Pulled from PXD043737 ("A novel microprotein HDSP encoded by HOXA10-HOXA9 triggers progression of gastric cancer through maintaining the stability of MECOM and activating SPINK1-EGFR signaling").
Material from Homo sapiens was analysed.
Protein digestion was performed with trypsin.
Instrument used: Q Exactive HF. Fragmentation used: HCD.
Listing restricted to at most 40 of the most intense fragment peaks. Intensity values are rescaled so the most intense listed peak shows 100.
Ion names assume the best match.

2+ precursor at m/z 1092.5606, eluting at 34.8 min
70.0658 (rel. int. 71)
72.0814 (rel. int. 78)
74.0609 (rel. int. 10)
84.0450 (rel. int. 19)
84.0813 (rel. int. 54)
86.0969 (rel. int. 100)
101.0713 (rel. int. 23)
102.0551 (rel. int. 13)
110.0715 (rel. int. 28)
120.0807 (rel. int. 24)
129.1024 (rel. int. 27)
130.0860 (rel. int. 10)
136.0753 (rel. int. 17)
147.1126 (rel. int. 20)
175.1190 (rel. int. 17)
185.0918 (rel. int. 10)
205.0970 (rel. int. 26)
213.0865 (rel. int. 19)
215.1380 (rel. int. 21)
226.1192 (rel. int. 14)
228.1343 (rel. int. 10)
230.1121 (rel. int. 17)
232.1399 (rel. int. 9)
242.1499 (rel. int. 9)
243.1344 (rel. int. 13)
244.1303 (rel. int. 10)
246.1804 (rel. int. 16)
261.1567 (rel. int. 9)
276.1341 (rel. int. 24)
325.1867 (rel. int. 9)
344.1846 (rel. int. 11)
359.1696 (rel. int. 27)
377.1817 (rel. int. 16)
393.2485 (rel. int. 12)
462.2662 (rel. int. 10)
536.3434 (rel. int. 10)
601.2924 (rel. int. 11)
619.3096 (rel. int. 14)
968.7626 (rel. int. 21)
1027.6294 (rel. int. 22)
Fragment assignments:
- 147.11: y1
- 246.18: y2
- 393.25: y3
- 205.10: b2
- 276.13: b3
- 377.18: b4
- 619.31: b6
- 129.10: y1-H2O
- 130.09: y1-NH3
- 359.17: b4-H2O
- 601.29: b6-H2O
- 215.14: int(TL)
- 230.11: int(GAT)
- 243.13: int(LE)
- 244.13: int(DK)
- 72.08: imm(V)
- 74.06: imm(T)
- 84.05: imm(E-H2O)
- 84.08: imm(K-NH3)
- 86.10: imm(L/I)
- 101.07: imm(Q)
- 102.06: imm(E)
- 120.08: imm(F)
Likeliest peptide: FGATLEIVTDKSQEGSQFVK, probability 0.90
Chemical formula: C97H154N24O33
Monoisotopic mass: 2183.1110 Da
Bonds covered: 7 of 19
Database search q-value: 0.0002
Protein's organism: Homo sapiens
Precursor neutral mass: 2183.107 Da
Order taken from the database: F1-G2, L5-E6, I7-Q17